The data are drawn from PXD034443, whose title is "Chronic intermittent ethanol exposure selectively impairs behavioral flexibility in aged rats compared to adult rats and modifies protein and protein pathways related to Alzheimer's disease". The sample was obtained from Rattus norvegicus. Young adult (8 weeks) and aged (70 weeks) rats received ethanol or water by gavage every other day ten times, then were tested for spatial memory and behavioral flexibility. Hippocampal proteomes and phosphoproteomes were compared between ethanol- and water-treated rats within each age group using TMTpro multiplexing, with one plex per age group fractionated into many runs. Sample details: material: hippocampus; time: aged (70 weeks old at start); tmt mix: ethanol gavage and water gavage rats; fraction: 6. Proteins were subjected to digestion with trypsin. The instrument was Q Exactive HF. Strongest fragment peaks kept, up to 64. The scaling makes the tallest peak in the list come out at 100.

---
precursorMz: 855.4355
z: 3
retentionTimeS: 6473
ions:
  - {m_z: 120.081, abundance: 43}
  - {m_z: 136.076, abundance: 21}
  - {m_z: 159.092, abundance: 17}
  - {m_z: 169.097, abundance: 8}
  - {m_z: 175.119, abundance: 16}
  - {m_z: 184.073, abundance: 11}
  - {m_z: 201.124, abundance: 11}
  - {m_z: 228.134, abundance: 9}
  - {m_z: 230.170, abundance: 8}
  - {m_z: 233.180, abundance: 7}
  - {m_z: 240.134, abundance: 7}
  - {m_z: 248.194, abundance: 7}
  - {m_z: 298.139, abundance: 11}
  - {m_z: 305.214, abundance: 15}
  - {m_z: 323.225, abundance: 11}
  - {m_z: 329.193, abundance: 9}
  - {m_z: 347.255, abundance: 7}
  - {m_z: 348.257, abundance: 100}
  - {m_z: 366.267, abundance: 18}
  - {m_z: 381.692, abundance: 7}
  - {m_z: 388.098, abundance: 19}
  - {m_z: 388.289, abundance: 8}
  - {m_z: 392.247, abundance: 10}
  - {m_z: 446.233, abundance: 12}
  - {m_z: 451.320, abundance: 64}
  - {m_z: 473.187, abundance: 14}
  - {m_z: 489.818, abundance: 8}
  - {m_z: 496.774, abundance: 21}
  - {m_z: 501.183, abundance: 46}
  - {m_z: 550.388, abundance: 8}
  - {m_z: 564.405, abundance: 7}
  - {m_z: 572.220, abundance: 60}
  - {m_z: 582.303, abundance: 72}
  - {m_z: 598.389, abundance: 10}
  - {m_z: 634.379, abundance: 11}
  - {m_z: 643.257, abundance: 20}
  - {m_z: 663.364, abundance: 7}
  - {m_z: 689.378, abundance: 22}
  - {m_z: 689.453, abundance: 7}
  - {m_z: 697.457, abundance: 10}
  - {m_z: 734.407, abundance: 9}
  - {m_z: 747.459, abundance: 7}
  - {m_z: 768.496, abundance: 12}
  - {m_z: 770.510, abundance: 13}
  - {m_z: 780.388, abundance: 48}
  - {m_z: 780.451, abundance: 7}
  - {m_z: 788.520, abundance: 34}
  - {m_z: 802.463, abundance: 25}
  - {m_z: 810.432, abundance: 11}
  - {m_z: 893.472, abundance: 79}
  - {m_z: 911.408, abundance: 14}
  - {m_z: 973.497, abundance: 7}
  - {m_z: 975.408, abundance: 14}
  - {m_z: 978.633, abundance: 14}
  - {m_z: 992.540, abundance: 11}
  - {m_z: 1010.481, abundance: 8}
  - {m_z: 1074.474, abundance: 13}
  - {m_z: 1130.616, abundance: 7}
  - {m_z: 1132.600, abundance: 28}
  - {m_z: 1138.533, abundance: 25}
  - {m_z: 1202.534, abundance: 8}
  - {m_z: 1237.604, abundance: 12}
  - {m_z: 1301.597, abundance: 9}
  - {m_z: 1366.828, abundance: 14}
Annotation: y1+ at 175.119; y4+ at 582.303; y7+ at 975.408; y8+ at 1074.474; y9+ at 1202.534; y10+ at 1301.597; b4+ at 780.388; b5+ at 893.472; b6+ at 992.540; y7-CH4SO+ at 911.408; y8-CH4SO+ at 1010.481; y9-CH4SO+ at 1138.533; y10-CH4SO+ at 1237.604; b8-H2O+ at 1132.600; a1+ at 392.247; Imm-F at 120.081; Imm-Y at 136.076; whole tag at 305.214
Candidate: [TMTpro]-DLSC[Carbamidomethyl]LVASLVQVMM[Oxidation]DPYFR
Confidence in the match: 0.65
Next best: [TMTpro]-DLSC[Carbamidomethyl]LVASLVQVM[Oxidation]MDPYFR (0.35)
Protein: Myotubularin related protein 10 (Mtmr10, G3V810)
Protein's organism: Rattus norvegicus